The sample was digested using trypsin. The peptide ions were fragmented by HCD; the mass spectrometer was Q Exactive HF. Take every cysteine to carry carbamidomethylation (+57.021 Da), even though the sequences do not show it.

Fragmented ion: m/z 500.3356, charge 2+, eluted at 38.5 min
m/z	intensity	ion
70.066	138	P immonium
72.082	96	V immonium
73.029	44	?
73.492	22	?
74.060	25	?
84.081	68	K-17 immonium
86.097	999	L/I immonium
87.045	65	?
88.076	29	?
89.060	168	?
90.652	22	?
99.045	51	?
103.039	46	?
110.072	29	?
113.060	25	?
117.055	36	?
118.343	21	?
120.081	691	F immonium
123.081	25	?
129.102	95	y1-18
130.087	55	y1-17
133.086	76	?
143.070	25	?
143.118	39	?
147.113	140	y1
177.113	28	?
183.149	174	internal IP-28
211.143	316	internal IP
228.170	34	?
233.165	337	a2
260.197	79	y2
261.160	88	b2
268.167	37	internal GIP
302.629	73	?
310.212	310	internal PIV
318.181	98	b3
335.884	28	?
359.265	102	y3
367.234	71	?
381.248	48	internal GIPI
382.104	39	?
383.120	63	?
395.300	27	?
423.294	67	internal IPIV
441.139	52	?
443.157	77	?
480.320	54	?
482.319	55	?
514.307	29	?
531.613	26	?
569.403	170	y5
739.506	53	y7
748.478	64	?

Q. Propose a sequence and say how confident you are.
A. LFGIPIVIK (0.99)

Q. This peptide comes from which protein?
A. Glutamyl-tRNA(Gln) amidotransferase subunit A (PF3D7_0416100, Q8I1S6), residues 243 to 251.

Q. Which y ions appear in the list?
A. y1, y2, y3, y5 and y7.